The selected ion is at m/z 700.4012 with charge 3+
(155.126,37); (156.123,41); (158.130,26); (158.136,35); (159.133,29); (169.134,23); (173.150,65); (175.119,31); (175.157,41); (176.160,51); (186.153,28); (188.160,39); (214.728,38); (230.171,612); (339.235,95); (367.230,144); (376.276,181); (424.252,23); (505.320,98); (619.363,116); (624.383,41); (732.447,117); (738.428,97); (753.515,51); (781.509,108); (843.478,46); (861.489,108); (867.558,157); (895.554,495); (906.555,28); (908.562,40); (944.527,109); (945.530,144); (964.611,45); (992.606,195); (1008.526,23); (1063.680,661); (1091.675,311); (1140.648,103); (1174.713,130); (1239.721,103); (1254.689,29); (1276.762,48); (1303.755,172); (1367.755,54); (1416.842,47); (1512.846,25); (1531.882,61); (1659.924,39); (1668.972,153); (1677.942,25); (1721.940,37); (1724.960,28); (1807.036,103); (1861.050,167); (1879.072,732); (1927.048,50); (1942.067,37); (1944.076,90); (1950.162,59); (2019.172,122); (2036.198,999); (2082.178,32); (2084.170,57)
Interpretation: (tmt)-HGK(tmt)NPVM(ox)ELNEK(tmt) (confidence 0.99)
Modifications: a TMT 6/10/11-plex tag on the N-terminus, a TMT 6/10/11-plex tag on K3, oxidation on M7 and a TMT 6/10/11-plex tag on K12; Elemental formula: C83[13C]12H158N21[15N]3O26S; Precursor mass error: +0.2 ppm; Matched intensity: 55%; Backbone bonds with an ion: 11 of 11; Protein: Interleukin enhancer-binding factor 3 (ILF3, Q12906); Location: 524-535; Order taken from the database: none
What each peak is:
m/z 230.171: tag ion
m/z 339.235: a1
m/z 367.230: b1
m/z 376.276: y1
m/z 424.252: b2
m/z 505.320: y2
m/z 619.363: y3
m/z 732.447: y4
m/z 753.515: a3
m/z 781.509: b3
m/z 843.478: y5-H2O
m/z 861.489: y5
m/z 867.558: a4
m/z 895.554: b4
m/z 944.527: y6-CH4SO
m/z 964.611: a5
m/z 992.606: b5
m/z 1008.526: y6
m/z 1063.680: a6
m/z 1091.675: b6
m/z 1140.648: y8-CH4SO
m/z 1174.713: b7-CH4SO
m/z 1254.689: y9-CH4SO
m/z 1303.755: b8-CH4SO
m/z 1367.755: b8
m/z 1416.842: b9-CH4SO
m/z 1659.924: b11-CH4SO
m/z 1668.972: y11-CH4SO

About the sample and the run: The sample originates from Homo sapiens. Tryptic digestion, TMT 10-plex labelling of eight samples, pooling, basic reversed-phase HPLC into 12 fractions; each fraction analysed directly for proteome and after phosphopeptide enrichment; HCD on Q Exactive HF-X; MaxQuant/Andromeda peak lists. Peptides were produced with trypsin as the protease. The spectra were recorded on Q Exactive HF-X. Fragment m/z values are singly charged equivalents where a charge could be assigned, and as recorded otherwise.